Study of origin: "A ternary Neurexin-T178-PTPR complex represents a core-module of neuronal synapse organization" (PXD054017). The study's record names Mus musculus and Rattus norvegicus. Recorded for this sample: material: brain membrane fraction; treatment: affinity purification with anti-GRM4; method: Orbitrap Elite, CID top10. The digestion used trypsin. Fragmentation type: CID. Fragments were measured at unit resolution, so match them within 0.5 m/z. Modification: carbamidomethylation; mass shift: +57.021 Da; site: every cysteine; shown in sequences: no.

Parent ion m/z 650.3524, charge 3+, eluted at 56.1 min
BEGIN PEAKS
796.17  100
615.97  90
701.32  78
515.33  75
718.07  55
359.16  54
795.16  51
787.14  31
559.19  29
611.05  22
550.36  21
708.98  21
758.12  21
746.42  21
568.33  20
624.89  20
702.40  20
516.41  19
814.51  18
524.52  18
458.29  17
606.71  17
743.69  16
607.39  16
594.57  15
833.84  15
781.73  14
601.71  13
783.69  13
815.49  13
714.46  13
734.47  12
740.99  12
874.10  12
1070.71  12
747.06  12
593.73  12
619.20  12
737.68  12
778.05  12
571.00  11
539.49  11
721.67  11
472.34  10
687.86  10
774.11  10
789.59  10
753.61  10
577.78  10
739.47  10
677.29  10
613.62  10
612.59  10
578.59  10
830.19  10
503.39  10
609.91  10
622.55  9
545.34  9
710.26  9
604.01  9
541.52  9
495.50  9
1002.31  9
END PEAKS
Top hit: SPQLLIHSATSLADGVPSR, 99%
PTMs: none
Monoisotopic mass: 1948.0378 Da
Precursor error: -1.2 ppm
Intensity explained: 48%
Backbone bonds with an ion: 5 of 18
Annotation: y3 359.16, y4 458.29, y5 515.33, y5 isotope 516.41, b11++ 568.33, b12-H2O++ 615.97, b12++ 624.89, y7 701.32, y7 isotope 702.40, b14++ 718.07, b15++ 746.42, b16-H2O++ 787.14, b16++ 796.17, y8 814.51